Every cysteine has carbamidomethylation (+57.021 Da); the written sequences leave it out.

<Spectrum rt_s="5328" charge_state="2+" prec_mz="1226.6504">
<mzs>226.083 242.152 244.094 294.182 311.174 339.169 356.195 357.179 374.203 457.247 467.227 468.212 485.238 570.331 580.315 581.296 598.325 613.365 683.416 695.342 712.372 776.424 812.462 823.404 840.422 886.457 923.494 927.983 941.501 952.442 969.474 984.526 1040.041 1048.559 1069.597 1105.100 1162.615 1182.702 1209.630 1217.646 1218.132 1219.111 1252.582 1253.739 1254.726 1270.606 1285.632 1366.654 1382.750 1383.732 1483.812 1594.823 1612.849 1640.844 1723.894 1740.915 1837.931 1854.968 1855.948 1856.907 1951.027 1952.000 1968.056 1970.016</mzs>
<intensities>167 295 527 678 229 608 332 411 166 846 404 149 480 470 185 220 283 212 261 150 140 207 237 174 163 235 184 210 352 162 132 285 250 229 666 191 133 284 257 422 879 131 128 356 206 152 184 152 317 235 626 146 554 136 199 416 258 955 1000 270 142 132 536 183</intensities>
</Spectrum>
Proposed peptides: {"ENLQLNQETEAIKEELLYFK": "fairly confident"}
Modified residues: none | Calculated mass: 2451.2533 Da | Mass error: +13.4 ppm | Backbone bonds with an ion: 17 of 19 | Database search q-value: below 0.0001 | Source protein: N-acetyltaurine hydrolase (PTER, Q96BW5) | Residues: 69-88
Annotated peaks:
ion	m/z
y15	1854.97
precursor-NH3 2+	1218.13
y3	457.25
y2	294.18
y8	1069.60
y12	1483.81
b3-H2O	339.17
y13	1612.85
y16	1968.06
b2	244.09
b4	485.24
y4	570.33
precursor-H2O 2+	1217.65
y14	1740.92
b3	357.18
b4-H2O	467.23
y10	1253.74
y7	941.50
int NLQ	356.20
y11	1382.75
int LQ	242.15
y16 2+	984.53
y9	1182.70
b5	598.33
y5	683.42
y15-NH3	1837.93
y17-NH3 2+	1040.04
y6	812.46
y17 2+	1048.56
b5-NH3	581.30
y15 2+	927.98
y14-NH3	1723.89
y18 2+	1105.10
b5-H2O	580.32
y7-H2O	923.49
b7-NH3	823.40
b2-H2O	226.08
b7	840.42
b8-NH3	952.44
b11	1270.61
b12-NH3	1366.65
b6-NH3	695.34
b4-NH3	468.21
y13-H2O	1594.82
y16-NH3	1951.03
b6	712.37
b14	1640.84
b8	969.47
b11-H2O	1252.58

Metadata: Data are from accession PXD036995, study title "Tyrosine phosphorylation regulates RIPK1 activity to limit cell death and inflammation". This sample is of Homo sapiens origin. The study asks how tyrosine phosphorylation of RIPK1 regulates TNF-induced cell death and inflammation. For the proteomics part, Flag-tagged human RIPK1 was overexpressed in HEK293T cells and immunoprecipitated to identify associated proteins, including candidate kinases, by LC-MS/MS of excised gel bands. The sample: strain: HEK293T; material: cells; genotype: overexpression of Flag-tagged human RIPK1; treatment: anti-Flag pull-down of Flag-RIPK1; extract: anti-Flag immunoprecipitate, in-gel tryptic digest. Digestion enzyme: trypsin. Fragmentation by HCD; spectra measured on Orbitrap Fusion.